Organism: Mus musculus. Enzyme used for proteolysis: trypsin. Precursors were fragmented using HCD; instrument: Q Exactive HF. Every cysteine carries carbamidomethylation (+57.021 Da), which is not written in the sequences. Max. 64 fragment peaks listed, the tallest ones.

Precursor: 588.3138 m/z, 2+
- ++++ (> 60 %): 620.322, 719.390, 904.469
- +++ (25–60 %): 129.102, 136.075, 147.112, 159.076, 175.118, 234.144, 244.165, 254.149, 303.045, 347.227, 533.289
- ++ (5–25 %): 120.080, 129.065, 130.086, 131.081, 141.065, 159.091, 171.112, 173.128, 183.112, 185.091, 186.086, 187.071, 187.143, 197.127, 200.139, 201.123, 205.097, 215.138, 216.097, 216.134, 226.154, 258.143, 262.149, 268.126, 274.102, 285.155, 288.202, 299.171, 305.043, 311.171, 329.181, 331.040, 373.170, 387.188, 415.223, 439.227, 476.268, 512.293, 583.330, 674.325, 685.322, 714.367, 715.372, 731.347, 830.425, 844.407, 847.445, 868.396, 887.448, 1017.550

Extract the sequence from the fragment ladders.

Precursor m/z = 588.3138, charge = 2+, neutral mass = 1174.613 Da.

The y ions, taken from the C-terminus, build up from water plus a proton (19.018):
y1 147.112: +128.094 = K
y2 234.144: +87.032 = S
y3 347.227: +113.083 = L/I
y4 476.268: +129.041 = E
y5 533.289: +57.021 = G
y6 620.322: +87.033 = S
y7 719.390: +99.068 = V
y8 847.445: +128.055 = Q
y9 904.469: +57.024 = G
y10 1017.550: +113.081 = L/I
MH+ minus the last y ion: 158.07 = a gap, perhaps A + S, or G + T

b ions in order from the N-terminus, measured from a proton (1.007):
b2 159.076: +158.069 = a gap, perhaps A + S, or G + T
b4 329.181: +170.105 = a gap, perhaps A + V, or G + L/I

So far the sequence reads [158.069]LGQVSGELSK, with masses in place of the unread parts. L is written for L/I.

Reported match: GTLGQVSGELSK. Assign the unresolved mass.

158.069: GT, 158.069 by calculation
Peptide mass: 1174.619 Da (calculated).

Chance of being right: 99%
Fragment matches:
- y9, 904.469
- y6, 620.322
- y7, 719.390
- b3-H2O, 254.149
- y2, 234.144
- y1-H2O, 129.102
- y1, 147.112
- y3, 347.227
- y5, 533.289
- a3, 244.165
- b2, 159.076
- internal GQ, 186.086
- internal LGQ, 299.171
- internal SGE, 274.102
- y1-NH3, 130.086
- b2-H2O, 141.065
- a2, 131.081
- internal LG, 171.112
- y9-NH3, 887.448
- y10, 1017.550
- y8, 847.445
- internal TL-CO, 187.143
- y8-NH3, 830.425
- internal SGEL, 387.188
- internal LS, 201.123
- internal LS-H2O, 183.112
- y2-H2O, 216.134
- b4, 329.181
- internal GQV, 285.155
- internal LS-CO, 173.128
- internal GE, 187.071
- internal TL, 215.138
- y8-H2O++, 415.223
- b4-H2O, 311.171
- y4, 476.268
- internal VSGE, 373.170
- internal TL-H2O, 197.127
- b5-H2O, 439.227